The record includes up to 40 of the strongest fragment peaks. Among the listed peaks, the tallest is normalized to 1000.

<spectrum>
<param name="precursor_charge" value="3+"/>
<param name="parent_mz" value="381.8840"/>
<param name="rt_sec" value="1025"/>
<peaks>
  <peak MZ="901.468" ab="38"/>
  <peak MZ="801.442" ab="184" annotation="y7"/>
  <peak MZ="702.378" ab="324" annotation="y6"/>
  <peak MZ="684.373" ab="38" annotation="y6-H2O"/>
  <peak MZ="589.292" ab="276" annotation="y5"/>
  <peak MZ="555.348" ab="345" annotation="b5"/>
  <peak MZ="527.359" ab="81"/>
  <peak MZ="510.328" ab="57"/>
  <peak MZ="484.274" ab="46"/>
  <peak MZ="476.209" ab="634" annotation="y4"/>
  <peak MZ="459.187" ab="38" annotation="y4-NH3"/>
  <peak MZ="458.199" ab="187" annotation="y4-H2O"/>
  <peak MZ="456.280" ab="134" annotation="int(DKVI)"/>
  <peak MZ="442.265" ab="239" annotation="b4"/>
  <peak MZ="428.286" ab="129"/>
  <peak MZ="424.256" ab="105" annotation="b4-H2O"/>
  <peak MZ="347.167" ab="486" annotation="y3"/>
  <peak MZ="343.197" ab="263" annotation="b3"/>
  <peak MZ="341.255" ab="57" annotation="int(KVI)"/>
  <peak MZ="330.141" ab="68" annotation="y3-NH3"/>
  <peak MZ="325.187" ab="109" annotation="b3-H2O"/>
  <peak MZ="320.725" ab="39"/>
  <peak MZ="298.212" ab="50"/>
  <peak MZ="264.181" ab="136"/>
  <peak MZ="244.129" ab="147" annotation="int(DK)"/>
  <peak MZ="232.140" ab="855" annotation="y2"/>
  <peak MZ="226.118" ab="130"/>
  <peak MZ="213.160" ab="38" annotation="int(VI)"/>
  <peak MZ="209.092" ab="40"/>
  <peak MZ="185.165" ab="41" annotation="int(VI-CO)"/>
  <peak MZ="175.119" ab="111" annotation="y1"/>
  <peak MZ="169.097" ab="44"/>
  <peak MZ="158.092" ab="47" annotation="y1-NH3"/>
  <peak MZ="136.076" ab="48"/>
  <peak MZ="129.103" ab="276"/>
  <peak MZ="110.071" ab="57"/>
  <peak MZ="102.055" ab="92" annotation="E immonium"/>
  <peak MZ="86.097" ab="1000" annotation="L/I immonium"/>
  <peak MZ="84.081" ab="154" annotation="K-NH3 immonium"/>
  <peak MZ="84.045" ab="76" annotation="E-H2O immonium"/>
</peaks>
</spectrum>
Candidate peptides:
- VDKVIIEN(deam)GR: 99%
Modified residues: deamidation on N8 | Monoisotopic mass: 1142.6295 Da | Explained intensity: 84% | Taxon: Sordaria macrospora

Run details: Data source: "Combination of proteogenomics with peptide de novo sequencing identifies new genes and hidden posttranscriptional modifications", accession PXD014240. This one is from Sordaria macrospora. Conditions of this sample: strain: R19027 (wild type); genotype: wild type; genome: PRJNA391581; material: mycelium; time: 7 days; medium: BMM liquid medium; method: trypsin digestion, pH 8. Enzymatic digestion was performed using trypsin.